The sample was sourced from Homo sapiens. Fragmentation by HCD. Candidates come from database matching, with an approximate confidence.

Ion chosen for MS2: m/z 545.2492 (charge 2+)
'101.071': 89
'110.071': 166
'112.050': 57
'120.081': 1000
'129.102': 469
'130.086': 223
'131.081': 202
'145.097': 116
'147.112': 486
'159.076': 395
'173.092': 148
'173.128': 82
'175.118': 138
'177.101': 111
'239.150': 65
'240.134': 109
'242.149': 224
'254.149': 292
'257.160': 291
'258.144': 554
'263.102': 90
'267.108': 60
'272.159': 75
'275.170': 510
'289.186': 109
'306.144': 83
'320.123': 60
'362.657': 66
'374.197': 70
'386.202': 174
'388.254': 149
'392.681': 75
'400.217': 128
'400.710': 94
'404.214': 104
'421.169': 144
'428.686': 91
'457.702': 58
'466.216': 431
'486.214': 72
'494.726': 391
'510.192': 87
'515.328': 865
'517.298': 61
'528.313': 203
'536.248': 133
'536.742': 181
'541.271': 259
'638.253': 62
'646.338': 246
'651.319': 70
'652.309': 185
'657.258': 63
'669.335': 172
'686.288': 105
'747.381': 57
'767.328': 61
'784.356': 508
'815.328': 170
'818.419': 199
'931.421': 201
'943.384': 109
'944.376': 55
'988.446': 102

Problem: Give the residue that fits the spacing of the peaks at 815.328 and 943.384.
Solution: Delta = 128.056; match: glutamine (Q) (residue mass 128.059).

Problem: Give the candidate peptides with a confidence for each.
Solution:
1) TGFDQHEQK	near certain

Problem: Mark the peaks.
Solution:
m/z 101.071: imm. Q
m/z 110.071: imm. H
m/z 120.081: imm. F
m/z 129.102: y1-H2O
m/z 130.086: y1-NH3
m/z 131.081: a2
m/z 147.112: y1
m/z 159.076: b2
m/z 257.160: y2-H2O
m/z 258.144: y2-NH3
m/z 263.102: internal-FD
m/z 267.108: internal-HE
m/z 275.170: y2
m/z 306.144: b3
m/z 320.123: internal-GFD
m/z 386.202: y3-H2O
m/z 392.681: y6 2+
m/z 404.214: y3
m/z 421.169: b4
m/z 457.702: y7-NH3 2+
m/z 466.216: y7 2+
m/z 486.214: y8-NH3 2+
m/z 494.726: y8 2+
m/z 510.192: internal-DQHE
m/z 536.248: p-H2O 2+
m/z 536.742: p-NH3 2+
m/z 541.271: y4
m/z 651.319: y5-H2O
m/z 652.309: y5-NH3
m/z 669.335: y5
m/z 686.288: b6
m/z 767.328: y6-NH3
m/z 784.356: y6
m/z 815.328: b7
m/z 931.421: y7
m/z 943.384: b8
m/z 988.446: y8

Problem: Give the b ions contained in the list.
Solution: b2, b3, b4, b6, b7 and b8.

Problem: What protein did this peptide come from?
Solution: Serine/threonine-protein kinase PAK 4 (PAK4, O96013), residues 23 to 31.

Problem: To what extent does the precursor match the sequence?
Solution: Referenced to the computed m/z of 545.2516, the error is -4.4 ppm.